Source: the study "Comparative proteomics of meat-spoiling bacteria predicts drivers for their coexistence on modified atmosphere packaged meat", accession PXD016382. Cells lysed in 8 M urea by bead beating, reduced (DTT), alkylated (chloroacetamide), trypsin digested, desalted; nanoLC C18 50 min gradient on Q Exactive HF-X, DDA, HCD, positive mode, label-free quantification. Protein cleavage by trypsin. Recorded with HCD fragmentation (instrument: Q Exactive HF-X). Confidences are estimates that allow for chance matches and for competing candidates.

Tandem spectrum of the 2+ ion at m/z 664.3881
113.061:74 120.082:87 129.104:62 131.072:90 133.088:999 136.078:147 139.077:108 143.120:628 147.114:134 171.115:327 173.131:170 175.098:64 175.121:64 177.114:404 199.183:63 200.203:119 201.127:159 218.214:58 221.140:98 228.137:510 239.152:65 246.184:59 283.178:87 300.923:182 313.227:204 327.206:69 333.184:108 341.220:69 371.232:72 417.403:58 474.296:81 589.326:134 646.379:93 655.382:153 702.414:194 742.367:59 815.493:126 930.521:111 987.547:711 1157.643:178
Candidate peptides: {"GLGLGDLLDEVVK": "almost certain"}
Modifications: none
Calculated monoisotopic mass: 1326.7395 Da
Precursor error: +16.7 ppm
Intensity explained: 51%
Cleavages seen: 10 of 12
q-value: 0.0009
Cleavage: one end was not made by the enzyme
Annotation: 129.104 [y(1)-H2O]; 143.120 [a(2)]; 147.114 [y(1)]; 171.115 [b(2)]; 228.137 [b(3)]; 246.184 [y(2)]; 313.227 [a(4)]; 341.220 [b(4)]; 474.296 [y(4)]; 589.326 [y(5)]; 655.382 [precursor-H2O++]; 702.414 [y(6)]; 815.493 [y(7)]; 930.521 [y(8)]; 987.547 [y(9)]; 1157.643 [y(11)]